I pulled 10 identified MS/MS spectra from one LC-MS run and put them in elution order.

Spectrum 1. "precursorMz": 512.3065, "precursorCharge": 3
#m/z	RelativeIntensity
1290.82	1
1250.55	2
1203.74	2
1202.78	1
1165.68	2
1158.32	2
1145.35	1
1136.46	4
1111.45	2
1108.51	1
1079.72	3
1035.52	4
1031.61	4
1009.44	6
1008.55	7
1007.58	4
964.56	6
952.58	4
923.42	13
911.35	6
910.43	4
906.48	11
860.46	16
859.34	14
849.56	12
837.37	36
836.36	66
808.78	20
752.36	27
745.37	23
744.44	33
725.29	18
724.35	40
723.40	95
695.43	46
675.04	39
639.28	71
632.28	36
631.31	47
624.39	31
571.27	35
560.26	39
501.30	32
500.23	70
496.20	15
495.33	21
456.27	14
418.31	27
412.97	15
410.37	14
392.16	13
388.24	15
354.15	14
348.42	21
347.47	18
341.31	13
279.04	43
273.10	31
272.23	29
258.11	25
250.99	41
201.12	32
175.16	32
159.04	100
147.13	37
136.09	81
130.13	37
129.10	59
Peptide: SVLRPAVLQAPQQK
Probability correct: 99%
Precursor error: -0.9 ppm | Neutral mass: 1533.898 Da | Order not fixed by the main ion series: S1-V2, L3-R4, P5-A6, P11-Q12
What each peak is: 147.13 [y1], 500.23 [y4], 571.27 [y5], 911.35 [y8], 1079.72 [y10], 675.04 [y12++], 624.39 [b6], 723.40 [b7], 836.36 [b8], 964.56 [b9], 1035.52 [b10], 631.31 [b12++], 129.10 [y1-H2O], 258.11 [y2-NH3], 159.04 [a2], 272.23 [a3], 1007.58 [a10], 456.27 [b4 or y8++], 724.35 [b7 M+1], 837.37 [b8 M+1]

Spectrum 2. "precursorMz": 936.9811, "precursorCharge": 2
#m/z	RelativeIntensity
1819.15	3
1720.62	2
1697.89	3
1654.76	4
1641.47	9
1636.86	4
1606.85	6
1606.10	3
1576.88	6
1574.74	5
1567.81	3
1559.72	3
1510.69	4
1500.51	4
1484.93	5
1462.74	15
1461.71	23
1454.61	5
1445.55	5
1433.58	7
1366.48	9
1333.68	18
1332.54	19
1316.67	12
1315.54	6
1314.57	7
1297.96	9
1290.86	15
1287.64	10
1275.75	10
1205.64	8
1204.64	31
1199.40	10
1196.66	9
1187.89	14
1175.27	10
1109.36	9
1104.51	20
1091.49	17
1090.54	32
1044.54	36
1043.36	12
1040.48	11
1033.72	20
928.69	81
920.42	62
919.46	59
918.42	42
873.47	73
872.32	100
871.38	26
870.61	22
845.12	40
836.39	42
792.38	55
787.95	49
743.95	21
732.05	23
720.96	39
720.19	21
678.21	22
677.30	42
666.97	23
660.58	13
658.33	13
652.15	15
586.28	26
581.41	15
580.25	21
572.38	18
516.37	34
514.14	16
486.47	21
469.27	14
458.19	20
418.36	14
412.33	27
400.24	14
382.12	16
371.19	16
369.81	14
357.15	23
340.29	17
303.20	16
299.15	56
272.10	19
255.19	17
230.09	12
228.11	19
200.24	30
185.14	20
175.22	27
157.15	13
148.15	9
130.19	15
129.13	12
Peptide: ALNLEQNGIKDYNQPR
Probability correct: 99%
Precursor error: -0.7 ppm | Neutral mass: 1871.948 Da | Order not fixed by the main ion series: A1-L2, G8-I9
What each peak is: 175.22 [y1], 272.10 [y2], 400.24 [y3], 514.14 [y4], 677.30 [y5], 792.38 [y6], 920.42 [y7], 1090.54 [y9], 1204.64 [y10], 1332.54 [y11], 666.97 [y11++], 1461.71 [y12], 1574.74 [y13], 787.95 [y13++], 845.12 [y14++], 185.14 [b2], 299.15 [b3], 412.33 [b4], 1196.66 [b11], 255.19 [y2-NH3], 382.12 [y3-H2O], 1314.57 [y11-H2O], 157.15 [a2 or y1-H2O], 678.21 [y5 M+1], 1091.49 [y9 M+1], 1205.64 [y10 M+1], 1333.68 [y11 M+1], 1462.74 [y12 M+1]

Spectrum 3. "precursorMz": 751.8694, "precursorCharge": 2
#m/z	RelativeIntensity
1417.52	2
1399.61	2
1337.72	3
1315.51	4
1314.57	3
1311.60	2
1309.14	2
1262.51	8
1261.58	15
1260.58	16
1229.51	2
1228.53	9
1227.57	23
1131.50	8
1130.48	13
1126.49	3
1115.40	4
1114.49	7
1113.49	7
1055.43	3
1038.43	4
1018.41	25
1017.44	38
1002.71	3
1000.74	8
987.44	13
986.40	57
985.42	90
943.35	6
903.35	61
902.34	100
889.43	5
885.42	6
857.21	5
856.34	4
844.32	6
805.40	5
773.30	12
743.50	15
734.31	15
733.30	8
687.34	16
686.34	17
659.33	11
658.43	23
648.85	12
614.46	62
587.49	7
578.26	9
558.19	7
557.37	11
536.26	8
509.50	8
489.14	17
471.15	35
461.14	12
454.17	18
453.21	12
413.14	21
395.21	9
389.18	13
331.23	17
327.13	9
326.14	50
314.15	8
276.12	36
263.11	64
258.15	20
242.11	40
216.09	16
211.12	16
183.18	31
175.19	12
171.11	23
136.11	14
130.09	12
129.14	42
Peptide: STSPLDPNLNSTEK
Probability correct: 99%
Precursor error: -1.2 ppm | Taxon: Xenopus laevis | Neutral mass: 1501.724 Da | Order not fixed by the main ion series: S1-T2, N8-L9, N10-S11, T12-K14
What each peak is: 578.26 [y5], 805.40 [y7], 902.34 [y8], 1017.44 [y9], 509.50 [y9++], 1130.48 [y10], 614.46 [y11++], 1314.57 [y12], 1126.49 [b11], 129.14 [y1-H2O], 885.42 [y8-NH3], 1113.49 [y10-NH3], 648.85 [y12-H2O++], 171.11 [b2-H2O], 258.15 [y2-H2O or b3-H2O], 276.12 [y2 or b3], 1227.57 [y11 or b12], 903.35 [y8 M+1], 1018.41 [y9 M+1], 1131.50 [y10 M+1]

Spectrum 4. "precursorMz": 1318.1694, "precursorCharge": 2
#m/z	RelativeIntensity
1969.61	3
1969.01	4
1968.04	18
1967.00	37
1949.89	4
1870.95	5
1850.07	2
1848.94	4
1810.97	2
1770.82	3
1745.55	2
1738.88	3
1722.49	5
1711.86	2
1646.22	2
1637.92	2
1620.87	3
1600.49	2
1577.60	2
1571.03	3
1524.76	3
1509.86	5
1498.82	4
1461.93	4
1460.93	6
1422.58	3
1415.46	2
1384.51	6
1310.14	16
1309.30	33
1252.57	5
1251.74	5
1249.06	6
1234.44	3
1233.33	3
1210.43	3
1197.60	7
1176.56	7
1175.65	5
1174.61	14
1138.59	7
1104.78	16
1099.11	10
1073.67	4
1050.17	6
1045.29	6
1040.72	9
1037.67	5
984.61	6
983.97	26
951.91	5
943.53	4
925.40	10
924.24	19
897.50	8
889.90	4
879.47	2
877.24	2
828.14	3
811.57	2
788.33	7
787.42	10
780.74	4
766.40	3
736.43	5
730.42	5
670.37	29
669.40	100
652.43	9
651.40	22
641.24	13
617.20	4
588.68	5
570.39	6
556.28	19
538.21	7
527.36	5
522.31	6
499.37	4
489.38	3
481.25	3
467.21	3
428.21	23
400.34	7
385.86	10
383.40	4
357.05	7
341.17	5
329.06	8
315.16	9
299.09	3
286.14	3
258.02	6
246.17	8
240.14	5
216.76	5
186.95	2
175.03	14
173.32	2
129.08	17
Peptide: VAAGEKIPMTQEEITLHGHAFEAR
Probability correct: 99%
Precursor error: +0.7 ppm | Neutral mass: 2634.324 Da | Order not fixed by the main ion series: V1-A3, H19-A20, F21-E22
What each peak is: 175.03 [y1], 246.17 [y2], 522.31 [y4], 730.42 [y6], 787.42 [y7], 1037.67 [y9], 1138.59 [y10], 1251.74 [y11], 1509.86 [y13], 1637.92 [y14], 1738.88 [y15], 1967.00 [y17], 983.97 [y17++], 1040.72 [y18++], 1104.78 [y19++], 1197.60 [y21++], 299.09 [b4], 428.21 [b5], 556.28 [b6], 669.40 [b7], 766.40 [b8], 897.50 [b9], 1711.86 [b16], 1848.94 [b17], 1620.87 [y14-NH3], 1949.89 [y17-NH3], 538.21 [b6-H2O], 651.40 [b7-H2O], 879.47 [b9-H2O], 400.34 [a5], 1309.30 [precursor-H2O++], 670.37 [b7 M+1], 1850.07 [b17 M+1], 1968.04 [y17 M+1]

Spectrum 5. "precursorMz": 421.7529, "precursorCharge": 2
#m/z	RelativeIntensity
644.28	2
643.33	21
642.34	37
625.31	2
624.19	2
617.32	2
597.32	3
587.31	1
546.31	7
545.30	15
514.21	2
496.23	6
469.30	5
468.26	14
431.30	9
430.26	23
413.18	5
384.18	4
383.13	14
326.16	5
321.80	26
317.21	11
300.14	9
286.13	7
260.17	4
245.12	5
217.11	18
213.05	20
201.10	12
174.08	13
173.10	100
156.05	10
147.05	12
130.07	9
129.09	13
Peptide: SLPDLGLK
Probability correct: 99%
Precursor error: +0.4 ppm | Neutral mass: 841.491 Da | Order not fixed by the main ion series: S1-L2
What each peak is: 147.05 [y1], 260.17 [y2], 317.21 [y3], 430.26 [y4], 545.30 [y5], 642.34 [y6], 321.80 [y6++], 201.10 [b2], 129.09 [y1-H2O], 300.14 [y3-NH3], 625.31 [y6-NH3], 173.10 [a2], 431.30 [y4 M+1], 546.31 [y5 M+1]

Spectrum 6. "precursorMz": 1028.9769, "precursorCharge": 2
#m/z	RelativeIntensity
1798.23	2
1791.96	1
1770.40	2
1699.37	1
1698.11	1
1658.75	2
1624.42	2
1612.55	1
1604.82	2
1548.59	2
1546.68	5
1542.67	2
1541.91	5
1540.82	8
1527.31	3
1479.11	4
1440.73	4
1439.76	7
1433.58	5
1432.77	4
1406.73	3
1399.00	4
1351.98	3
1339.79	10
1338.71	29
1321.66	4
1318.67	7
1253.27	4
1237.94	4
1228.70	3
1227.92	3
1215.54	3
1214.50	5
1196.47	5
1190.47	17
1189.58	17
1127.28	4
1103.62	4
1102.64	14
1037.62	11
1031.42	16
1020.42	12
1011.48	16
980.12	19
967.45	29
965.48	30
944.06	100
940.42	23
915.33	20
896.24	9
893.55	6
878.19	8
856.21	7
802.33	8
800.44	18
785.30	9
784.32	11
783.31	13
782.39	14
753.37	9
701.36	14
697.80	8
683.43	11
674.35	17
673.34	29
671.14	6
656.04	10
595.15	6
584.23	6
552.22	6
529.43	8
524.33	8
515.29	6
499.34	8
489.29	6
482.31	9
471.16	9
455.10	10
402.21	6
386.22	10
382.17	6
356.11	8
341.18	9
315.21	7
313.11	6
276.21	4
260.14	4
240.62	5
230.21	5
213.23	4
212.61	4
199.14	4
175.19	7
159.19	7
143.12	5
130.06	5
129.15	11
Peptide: AVPGWNNESAGATEPGWGTR
Probability correct: 99%
Precursor error: -0.3 ppm | Taxon: Xenopus laevis | Neutral mass: 2055.939 Da | Order not fixed by the main ion series: A1-V2, P3-W5, G11-T13, P15-G18
What each peak is: 175.19 [y1], 276.21 [y2], 673.34 [y6], 802.33 [y7], 1031.42 [y10], 1102.64 [y11], 1189.58 [y12], 1318.67 [y13], 1432.77 [y14], 1546.68 [y15], 944.06 [y18++], 315.21 [y3-H2O], 143.12 [a2], 159.19 [immonium W], 1103.62 [y11 M+1]

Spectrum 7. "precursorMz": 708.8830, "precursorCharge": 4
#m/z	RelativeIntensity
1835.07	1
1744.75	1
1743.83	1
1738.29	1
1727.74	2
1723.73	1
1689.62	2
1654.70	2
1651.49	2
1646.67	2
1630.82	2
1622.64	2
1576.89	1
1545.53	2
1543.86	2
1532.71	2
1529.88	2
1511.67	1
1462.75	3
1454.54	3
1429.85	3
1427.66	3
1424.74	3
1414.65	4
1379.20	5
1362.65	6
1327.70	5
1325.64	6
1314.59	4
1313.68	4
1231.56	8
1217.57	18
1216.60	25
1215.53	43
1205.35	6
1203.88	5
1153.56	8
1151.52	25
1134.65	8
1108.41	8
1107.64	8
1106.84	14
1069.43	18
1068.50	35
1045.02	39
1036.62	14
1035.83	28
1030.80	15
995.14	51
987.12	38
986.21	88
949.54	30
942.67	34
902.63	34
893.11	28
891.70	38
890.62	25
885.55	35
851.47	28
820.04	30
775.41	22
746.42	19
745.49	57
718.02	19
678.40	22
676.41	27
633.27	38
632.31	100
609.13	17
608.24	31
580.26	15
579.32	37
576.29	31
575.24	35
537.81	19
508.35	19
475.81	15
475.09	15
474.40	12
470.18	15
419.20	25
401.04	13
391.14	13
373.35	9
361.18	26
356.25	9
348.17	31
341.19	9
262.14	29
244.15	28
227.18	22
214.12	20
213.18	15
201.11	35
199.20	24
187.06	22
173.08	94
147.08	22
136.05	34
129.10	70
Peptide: KVLSFSLSEDVRPQDTVSVIGGVAGGSK
Probability correct: 99%
Precursor error: +0.0 ppm | Neutral mass: 2831.503 Da | Order not fixed by the main ion series: K1-L3, S4-L7, E9-D15, V17-S18, G21-V23, G25-S27
What each peak is: 147.08 [y1], 348.17 [y4], 419.20 [y5], 632.31 [y8], 745.49 [y9], 373.35 [y9++], 1030.80 [y12], 986.21 [y20++], 341.19 [b3], 775.41 [b7], 851.47 [b15++], 995.14 [b18++], 1045.02 [b19++], 129.10 [y1-H2O], 893.11 [b16-H2O++], 942.67 [b17-H2O++], 575.24 [y7 or b5], 633.27 [y8 M+1], 746.42 [y9 M+1]

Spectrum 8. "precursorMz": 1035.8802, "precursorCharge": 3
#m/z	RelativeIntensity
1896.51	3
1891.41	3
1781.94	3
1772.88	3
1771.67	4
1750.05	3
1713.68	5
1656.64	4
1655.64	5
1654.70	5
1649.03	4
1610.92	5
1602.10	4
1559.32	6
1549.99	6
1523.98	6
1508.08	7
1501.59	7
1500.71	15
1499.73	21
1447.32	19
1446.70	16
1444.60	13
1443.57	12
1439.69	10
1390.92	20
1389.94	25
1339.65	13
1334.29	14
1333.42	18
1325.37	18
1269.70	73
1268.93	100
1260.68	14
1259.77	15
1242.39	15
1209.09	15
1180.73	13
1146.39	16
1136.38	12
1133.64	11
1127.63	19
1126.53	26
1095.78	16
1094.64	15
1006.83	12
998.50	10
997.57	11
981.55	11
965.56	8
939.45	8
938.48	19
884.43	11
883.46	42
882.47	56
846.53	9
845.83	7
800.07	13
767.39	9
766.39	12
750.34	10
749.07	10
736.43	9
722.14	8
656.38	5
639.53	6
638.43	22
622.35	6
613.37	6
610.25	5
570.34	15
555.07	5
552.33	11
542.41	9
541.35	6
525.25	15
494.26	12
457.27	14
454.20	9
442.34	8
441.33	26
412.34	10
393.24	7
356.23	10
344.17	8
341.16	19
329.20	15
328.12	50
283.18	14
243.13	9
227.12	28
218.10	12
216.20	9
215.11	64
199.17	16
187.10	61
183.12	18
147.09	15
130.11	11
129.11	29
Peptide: TIILEPGKEILQGDVGCNVEDPYKTFVK
Probability correct: 99%
Precursor error: +2.7 ppm | Taxon: Xenopus laevis | Neutral mass: 3104.619 Da | Order not fixed by the main ion series: T1-I2, P6-E9, L11-G13, G16-C17, P22-Y23, F26-V27
What each peak is: 147.09 [y1], 393.24 [y3], 494.26 [y4], 622.35 [y5], 882.47 [y7], 997.57 [y8], 1126.53 [y9], 613.37 [y10++], 1339.65 [y11], 1499.73 [y13], 750.34 [y13++], 800.07 [y14++], 1713.68 [y15], 1006.83 [y18++], 1268.93 [y23++], 1333.42 [y24++], 1389.94 [y25++], 1446.70 [y26++], 215.11 [b2], 328.12 [b3], 441.33 [b4], 570.34 [b5], 981.55 [b9], 1094.64 [b10], 129.11 [y1-H2O], 1259.77 [y23-H2O++], 552.33 [b5-H2O], 187.10 [a2], 442.34 [b4 M+1], 1500.71 [y13 M+1]

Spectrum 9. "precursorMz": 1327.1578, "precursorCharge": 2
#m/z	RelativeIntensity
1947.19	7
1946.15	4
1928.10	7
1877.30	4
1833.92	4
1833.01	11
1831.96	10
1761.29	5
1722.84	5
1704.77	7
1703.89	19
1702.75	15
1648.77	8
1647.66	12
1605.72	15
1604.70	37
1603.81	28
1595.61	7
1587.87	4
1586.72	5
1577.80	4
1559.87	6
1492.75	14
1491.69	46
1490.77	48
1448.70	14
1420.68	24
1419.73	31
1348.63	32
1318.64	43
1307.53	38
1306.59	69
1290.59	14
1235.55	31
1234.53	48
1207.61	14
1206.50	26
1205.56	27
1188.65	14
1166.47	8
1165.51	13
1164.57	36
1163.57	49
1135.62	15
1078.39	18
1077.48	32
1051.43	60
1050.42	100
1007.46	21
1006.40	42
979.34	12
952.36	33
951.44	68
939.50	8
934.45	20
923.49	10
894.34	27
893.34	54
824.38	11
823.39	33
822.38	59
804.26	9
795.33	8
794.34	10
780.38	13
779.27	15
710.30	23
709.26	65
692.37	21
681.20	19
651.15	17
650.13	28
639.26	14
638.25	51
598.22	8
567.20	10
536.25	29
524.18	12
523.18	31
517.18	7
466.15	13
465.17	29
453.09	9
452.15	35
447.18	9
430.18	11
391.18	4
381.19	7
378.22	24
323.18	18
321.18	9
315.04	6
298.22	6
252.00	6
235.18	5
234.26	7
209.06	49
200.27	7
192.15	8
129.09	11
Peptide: AHNEADALEVLALTQAINENASGSSK
Probability correct: 99%
Precursor error: +0.7 ppm | Neutral mass: 2652.301 Da | Order not fixed by the main ion series: A1-H2, S25-K26
What each peak is: 234.26 [y2], 321.18 [y3], 378.22 [y4], 465.17 [y5], 536.25 [y6], 650.13 [y7], 779.27 [y8], 893.34 [y9], 1006.40 [y10], 1077.48 [y11], 1205.56 [y12], 1306.59 [y13], 1419.73 [y14], 1490.77 [y15], 1603.81 [y16], 1702.75 [y17], 1831.96 [y18], 209.06 [b2], 323.18 [b3], 452.15 [b4], 523.18 [b5], 638.25 [b6], 709.26 [b7], 822.38 [b8], 951.44 [b9], 1050.42 [b10], 1163.57 [b11], 1234.53 [b12], 1448.70 [b14], 1647.66 [b16], 129.09 [y1-H2O], 447.18 [y5-H2O], 1586.72 [y16-NH3], 1928.10 [y19-NH3], 692.37 [b7-NH3], 804.26 [b8-H2O], 934.45 [b9-NH3], 1559.87 [b15-NH3], 681.20 [a7], 794.34 [a8], 1135.62 [a11], 453.09 [b4 M+1], 524.18 [b5 M+1], 639.26 [b6 M+1], 710.30 [b7 M+1], 823.39 [b8 M+1], 894.34 [y9 M+1], 952.36 [b9 M+1], 1007.46 [y10 M+1], 1051.43 [b10 M+1], 1078.39 [y11 M+1], 1164.57 [b11 M+1], 1235.55 [b12 M+1], 1307.53 [y13 M+1], 1420.68 [y14 M+1], 1491.69 [y15 M+1], 1587.87 [y16-NH3 M+1], 1648.77 [b16 M+1], 1703.89 [y17 M+1], 1833.01 [y18 M+1]

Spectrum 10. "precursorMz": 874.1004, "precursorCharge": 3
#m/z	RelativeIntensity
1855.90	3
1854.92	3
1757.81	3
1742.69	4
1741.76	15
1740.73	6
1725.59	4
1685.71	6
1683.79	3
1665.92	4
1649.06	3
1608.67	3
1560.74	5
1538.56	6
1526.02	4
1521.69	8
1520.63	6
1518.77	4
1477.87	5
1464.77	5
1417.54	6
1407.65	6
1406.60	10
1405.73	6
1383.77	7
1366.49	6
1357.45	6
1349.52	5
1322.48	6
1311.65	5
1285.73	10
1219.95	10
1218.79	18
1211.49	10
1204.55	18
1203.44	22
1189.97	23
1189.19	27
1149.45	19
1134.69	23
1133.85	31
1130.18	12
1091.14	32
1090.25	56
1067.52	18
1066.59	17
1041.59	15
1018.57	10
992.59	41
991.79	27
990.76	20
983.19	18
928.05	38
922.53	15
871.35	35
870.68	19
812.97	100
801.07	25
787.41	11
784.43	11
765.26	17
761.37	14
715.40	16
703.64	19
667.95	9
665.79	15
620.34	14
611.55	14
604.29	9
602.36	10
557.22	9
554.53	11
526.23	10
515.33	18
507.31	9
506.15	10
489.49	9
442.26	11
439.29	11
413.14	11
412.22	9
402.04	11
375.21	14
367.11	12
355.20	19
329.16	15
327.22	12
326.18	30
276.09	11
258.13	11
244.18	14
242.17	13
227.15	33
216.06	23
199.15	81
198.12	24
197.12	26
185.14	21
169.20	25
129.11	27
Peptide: IIQSPVEIGYDAMHAEFVNMVEK
Probability correct: 99%
Precursor error: +3.1 ppm | Taxon: Xenopus laevis | Neutral mass: 2619.279 Da | Order not fixed by the main ion series: V6-I8, E16-V18, E22-K23
What each peak is: 276.09 [y2], 375.21 [y3], 506.15 [y4], 620.34 [y5], 1066.59 [y9], 1203.44 [y10], 667.95 [y11++], 1405.73 [y12], 703.64 [y12++], 1520.63 [y13], 1683.79 [y14], 1740.73 [y15], 871.35 [y15++], 1041.59 [y18++], 1090.25 [y19++], 1133.85 [y20++], 227.15 [b2], 355.20 [b3], 442.26 [b4], 1417.54 [b13], 812.97 [b15++], 129.11 [y1-H2O], 258.13 [y2-H2O], 1608.67 [b15-NH3], 199.15 [a2], 602.36 [y10++ or y5-H2O], 991.79 [y17++ or b18-H2O++], 1204.55 [y10 M+1]

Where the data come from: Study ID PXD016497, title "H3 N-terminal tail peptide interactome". Biological source: Xenopus laevis. Conditions of this sample: material: egg extract; extract: biotinylated H3.3 N-terminal tail peptide pull-down, streptavidin beads. Peptides were generated by digestion with trypsin. Acquired on Orbitrap Fusion with HCD. The fragment scans are low resolution (about ±0.5 m/z).